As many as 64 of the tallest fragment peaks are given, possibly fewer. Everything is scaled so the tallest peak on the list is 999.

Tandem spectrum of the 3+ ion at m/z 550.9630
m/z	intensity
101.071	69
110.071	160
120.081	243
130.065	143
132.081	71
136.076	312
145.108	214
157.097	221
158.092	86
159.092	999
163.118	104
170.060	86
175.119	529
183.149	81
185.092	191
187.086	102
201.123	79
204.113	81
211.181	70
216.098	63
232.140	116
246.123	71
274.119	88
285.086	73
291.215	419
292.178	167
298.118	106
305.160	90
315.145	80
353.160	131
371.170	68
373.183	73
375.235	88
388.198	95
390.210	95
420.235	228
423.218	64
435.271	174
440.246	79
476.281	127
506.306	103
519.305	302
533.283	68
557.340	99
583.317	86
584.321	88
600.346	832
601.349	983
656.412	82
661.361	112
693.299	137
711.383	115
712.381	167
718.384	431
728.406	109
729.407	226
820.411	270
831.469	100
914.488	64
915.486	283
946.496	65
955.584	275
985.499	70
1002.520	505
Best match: (itraq4)-FQVWDLGGQTSIR (confidence 99%)
Modified residues: an iTRAQ 4-plex tag on the N-terminus | Elemental formula: C72[13C]3H115N20[15N]O21 | Error: +1.5 ppm | Stretches of unproven order: G8-Q9, S11-I12
Fragment matches:
159.092 → W immonium
175.119 → y1
718.384 → y7
519.305 → b3
915.486 → b6-H2O
820.411 → b5
120.081 → F immonium
420.235 → b2
145.108 → whole tag
292.178 → b1
476.281 → y4
661.361 → y6
831.469 → y8
375.235 → y3
158.092 → y1-NH3
101.071 → Q immonium
946.496 → y9

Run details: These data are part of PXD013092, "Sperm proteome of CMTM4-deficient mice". Sample origin: Mus musculus. Sample details: material: sperm; itraq mix: Cmtm4 knockout and wild type. The digest was prepared with trypsin. MS used: Q Exactive.